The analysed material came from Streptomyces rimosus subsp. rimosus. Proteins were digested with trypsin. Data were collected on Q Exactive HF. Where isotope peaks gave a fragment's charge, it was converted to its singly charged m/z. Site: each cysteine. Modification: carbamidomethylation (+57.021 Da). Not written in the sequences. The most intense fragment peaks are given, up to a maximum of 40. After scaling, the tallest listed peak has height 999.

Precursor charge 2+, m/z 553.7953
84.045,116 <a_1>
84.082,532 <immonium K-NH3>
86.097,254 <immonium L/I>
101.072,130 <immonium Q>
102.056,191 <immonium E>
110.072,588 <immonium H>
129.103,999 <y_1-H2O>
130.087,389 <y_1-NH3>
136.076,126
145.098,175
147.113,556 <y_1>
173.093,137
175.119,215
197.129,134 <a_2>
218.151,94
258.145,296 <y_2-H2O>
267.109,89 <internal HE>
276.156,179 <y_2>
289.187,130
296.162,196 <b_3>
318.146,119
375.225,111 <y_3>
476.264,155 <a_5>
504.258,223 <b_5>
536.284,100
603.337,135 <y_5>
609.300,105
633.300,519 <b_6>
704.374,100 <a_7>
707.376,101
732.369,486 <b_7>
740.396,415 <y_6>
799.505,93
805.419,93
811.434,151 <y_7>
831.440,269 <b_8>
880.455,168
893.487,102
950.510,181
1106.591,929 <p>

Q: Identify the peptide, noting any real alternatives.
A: [-17.0265]-QLAAHEVVEK (near certain)